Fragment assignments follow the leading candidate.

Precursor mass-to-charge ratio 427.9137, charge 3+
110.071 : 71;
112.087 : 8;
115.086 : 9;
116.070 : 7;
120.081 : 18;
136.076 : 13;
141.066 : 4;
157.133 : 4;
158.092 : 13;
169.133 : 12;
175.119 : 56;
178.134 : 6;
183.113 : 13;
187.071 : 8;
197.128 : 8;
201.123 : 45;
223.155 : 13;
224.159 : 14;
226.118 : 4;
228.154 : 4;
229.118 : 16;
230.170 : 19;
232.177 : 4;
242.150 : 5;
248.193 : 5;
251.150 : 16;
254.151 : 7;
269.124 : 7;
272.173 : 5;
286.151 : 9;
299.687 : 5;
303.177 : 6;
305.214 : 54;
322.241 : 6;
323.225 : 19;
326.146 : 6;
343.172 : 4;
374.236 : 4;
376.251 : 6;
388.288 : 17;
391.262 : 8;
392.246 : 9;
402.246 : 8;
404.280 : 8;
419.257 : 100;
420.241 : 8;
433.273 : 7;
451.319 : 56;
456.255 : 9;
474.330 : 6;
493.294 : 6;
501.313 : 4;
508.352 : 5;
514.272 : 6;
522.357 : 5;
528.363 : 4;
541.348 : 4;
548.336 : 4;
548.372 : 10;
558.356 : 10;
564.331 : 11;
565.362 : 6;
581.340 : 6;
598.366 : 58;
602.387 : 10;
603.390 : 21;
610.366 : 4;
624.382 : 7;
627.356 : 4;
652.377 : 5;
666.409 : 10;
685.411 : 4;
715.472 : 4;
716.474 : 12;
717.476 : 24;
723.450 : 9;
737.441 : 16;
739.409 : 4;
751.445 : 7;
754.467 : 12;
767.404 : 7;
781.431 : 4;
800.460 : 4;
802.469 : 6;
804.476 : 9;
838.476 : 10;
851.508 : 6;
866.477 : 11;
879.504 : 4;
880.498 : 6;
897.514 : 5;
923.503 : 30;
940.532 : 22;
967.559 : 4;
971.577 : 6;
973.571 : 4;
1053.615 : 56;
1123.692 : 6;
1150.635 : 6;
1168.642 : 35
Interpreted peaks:
y1 +R: 175.119
y2 +Q: 303.177
y3 +V: 402.246
y4 +V: 501.313
y5 +P: 598.366
y5++: 299.687
y6 +R: 754.467
y8 +GE: 940.532
y9 +L: 1053.615
y10 +D: 1168.642
b2 +ID: 229.118
y1-NH3: 158.092
y2-NH3: 286.151
y5-NH3: 581.340
y6-NH3: 737.441
y7-NH3: 866.477
y8-NH3: 923.503
y10-H2O: 1150.635
a2: 201.123
int. GER: 343.172
int. LGER: 456.255
immonium R-NH3: 112.087
Putative peptide: IDLGERPVVQR
Conf.: 99%
PTMs: none; Formula: C55H96N18O17; Calculated mass: 1280.7201 Da; Precursor error: -0.6 ppm; Share of listed intensity explained: 33%; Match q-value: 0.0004; Source protein: TBC1 domain family member 15 (Tbc1d15, Q9CXF4); Position in protein: 286-296; Species: Mus musculus

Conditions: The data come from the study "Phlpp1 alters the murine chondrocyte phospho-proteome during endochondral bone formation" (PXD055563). Source organism: Mus musculus. Conditions of this sample: material: chondrocytes; extract: total protein (unenriched); fraction: 09. Proteolysis was carried out with trypsin. Instrument = Orbitrap Fusion Lumos.